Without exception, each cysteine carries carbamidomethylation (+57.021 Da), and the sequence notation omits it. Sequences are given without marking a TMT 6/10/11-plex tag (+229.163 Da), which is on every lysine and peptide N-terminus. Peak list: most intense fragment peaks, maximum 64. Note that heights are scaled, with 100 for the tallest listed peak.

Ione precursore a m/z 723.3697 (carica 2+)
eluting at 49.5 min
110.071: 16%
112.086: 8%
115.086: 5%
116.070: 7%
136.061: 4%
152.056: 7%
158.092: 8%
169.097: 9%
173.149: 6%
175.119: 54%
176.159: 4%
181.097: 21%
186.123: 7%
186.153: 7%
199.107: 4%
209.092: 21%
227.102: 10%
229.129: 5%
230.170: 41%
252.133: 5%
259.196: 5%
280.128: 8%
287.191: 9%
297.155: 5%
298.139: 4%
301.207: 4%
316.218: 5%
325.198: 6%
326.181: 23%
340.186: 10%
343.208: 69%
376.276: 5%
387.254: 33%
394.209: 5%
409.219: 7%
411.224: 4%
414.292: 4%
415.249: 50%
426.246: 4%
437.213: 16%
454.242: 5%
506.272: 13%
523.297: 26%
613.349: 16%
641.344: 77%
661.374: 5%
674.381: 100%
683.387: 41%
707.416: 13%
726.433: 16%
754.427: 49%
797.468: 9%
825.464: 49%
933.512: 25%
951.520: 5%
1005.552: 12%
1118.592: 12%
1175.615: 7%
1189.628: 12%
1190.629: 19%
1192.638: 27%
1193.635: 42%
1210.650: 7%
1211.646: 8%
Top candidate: GGAPELAPT(ph)PAR - confident
Modifications: phosphorylation on T9
Elemental formula: C57[13C]4H102N16[15N]O21P
Calculated monoisotopic mass: 1444.7278 Da
Mass error: -2.1 ppm
Explained intensity: 70%
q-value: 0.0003
From protein: Protein sprouty homolog 4 (SPRY4, Q9C004)
Residues: 69-80
Protein's organism: Homo sapiens
Annotation:
- 175.119: y1+
- 343.208: y3+
- 287.191: b1+
- 415.249: b3+
- 641.344: b5+
- 754.427: b6+
- 825.464: b7+
- 158.092: y1-NH3+
- 229.129: y2-NH3+
- 325.198: y3-H2O+
- 326.181: y3-NH3+
- 426.246: y4-H3PO4+
- 523.297: y5-H3PO4+
- 707.416: y7-H3PO4+
- 933.512: y9-H3PO4+
- 1005.552: b9-H3PO4+
- 259.196: a1+
- 316.218: a2+
- 387.254: a3+
- 613.349: a5+
- 726.433: a6+
- 797.468: a7+
- 674.381: precursor-H3PO4++
- 169.097: internal AP
- 199.107: internal PE-CO
- 209.092: internal PE-H2O
- 227.102: internal PE
- 280.128: internal APE-H2O
- 298.139: internal APE
- 340.186: internal PEL
- 411.224: internal APEL
- 112.086: imm(R-NH3)
- 230.170: tag ion

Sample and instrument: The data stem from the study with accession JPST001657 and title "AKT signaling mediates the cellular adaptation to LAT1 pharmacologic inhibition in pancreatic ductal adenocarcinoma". In terms of species, the sample is from Homo sapiens. Peptides were generated by digestion with trypsin. Mass spectrometer used: Q Exactive.